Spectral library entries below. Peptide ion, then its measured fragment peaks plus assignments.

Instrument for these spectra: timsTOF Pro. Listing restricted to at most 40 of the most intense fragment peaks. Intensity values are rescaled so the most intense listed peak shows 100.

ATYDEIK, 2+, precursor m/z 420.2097
191.101,4.4|237.122,7.4|242.183,11.4 = y2-H2O
245.075,6.2|247.107,3.8|260.197,13.4 = y2
268.163,6.0|275.209,6.0|279.094,8.2
296.123,4.3|299.207,8.0|319.714,3.5
328.111,3.7|332.190,5.0|358.160,6.8 = internal DEI
371.228,12.7 = y3-H2O|380.144,14.3 = internal TYD|389.237,11.9 = y3
389.299,4.4|390.126,5.3 = internal YDE-H2O|396.260,6.6
396.278,4.0|408.140,34.2 = internal YDE|414.269,3.7
422.241,5.2|433.171,4.8 = b4-H2O|445.311,20.2
481.197,4.7|504.264,40.2 = y4|509.188,6.8 = internal TYDE
521.225,4.6 = internal YDEI|524.356,3.4|542.366,100.0
576.266,3.4|649.310,3.9 = y5-H2O|655.449,13.2
667.330,84.9 = y5|768.367,19.3 = y6|769.382,8.0
770.476,9.6
Est. probability: 99%

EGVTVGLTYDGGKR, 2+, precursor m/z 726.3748
240.134,45.3|258.144,16.7 = a3|265.111,11.4
286.172,12.3|287.140,12.8|331.198,12.3
369.177,79.0 = b4-H2O|387.189,100.0 = b4|417.259,92.2 = y4
440.249,30.4|450.227,20.8|458.258,28.7 = a5
468.245,36.8 = b5-H2O|475.250,13.9|486.254,45.0 = b5
487.754,12.4|515.279,22.6|516.294,14.0
525.258,15.3|525.269,17.5 = b6-H2O|533.287,38.2 = y10++
583.808,32.0 = y11++|626.836,12.3|628.372,17.6
633.341,13.5 = y12++|638.330,16.6|638.348,18.3 = b7-H2O
640.328,15.6|643.385,12.0|695.348,31.1 = y6
708.862,11.6|717.371,19.9 = p-H2O++|717.872,39.9 = p-NH3++
719.329,12.7|721.707,11.7|796.390,89.8 = y7
966.500,81.3 = y9|967.496,91.1 = y9 isotope|1066.564,20.4
1106.137,12.3
Est. probability: 99%

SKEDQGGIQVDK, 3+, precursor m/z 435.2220
227.065,9.6|245.135,12.1 = y4++|262.139,32.8 = y2
272.125,9.0|277.616,9.8|310.064,9.3
312.178,9.7|313.155,9.3|330.173,9.7
345.180,14.7 = b3|361.208,40.7 = y3|364.128,9.9
379.180,10.9|383.654,9.9|401.159,19.1
426.202,8.4|455.196,9.1|460.210,32.2 = b4
470.240,8.4|471.255,13.2 = y4-H2O|472.209,9.7
472.242,57.7 = y4-NH3|477.231,25.7|488.228,8.3
489.263,100.0 = y4|498.275,8.7|570.255,8.4 = b5-H2O
587.307,25.3|588.263,16.8 = b5|589.295,10.4
600.297,8.6 = y11-NH3++|602.353,32.8 = y5|603.286,8.8
608.225,8.7|617.289,15.6|625.305,30.1
659.370,14.9 = y6|685.277,18.7 = b7-NH3|702.304,19.8 = b7
716.358,9.6
Est. probability: 99%

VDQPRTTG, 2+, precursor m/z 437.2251
219.625,3.2|321.173,7.0 = y6-H2O++|336.199,4.5
343.163,4.2 = b3|348.163,3.2|354.215,3.5
404.173,2.5|411.231,2.7|416.225,2.8 = y4-H2O
417.212,2.7 = y4-NH3|428.214,2.9 = p-H2O++|432.209,3.1
433.979,3.3|434.235,6.2 = y4|456.258,2.9 = internal PRTT
461.275,2.4|466.239,3.8|487.265,3.8
488.233,2.4|498.226,2.4|499.218,2.7
513.282,4.9 = y5-H2O|514.263,5.1 = y5-NH3|531.289,100.0 = y5
536.256,2.5|567.284,3.3|569.297,2.5
581.264,2.7|605.285,13.7|630.306,2.6
641.341,3.1 = y6-H2O|642.320,19.2 = y6-NH3|654.342,2.8
659.346,46.9 = y6|661.356,5.1|671.350,2.8
704.354,16.3|720.406,3.6|757.350,3.7 = y7-NH3
774.374,64.1 = y7
Est. probability: 99%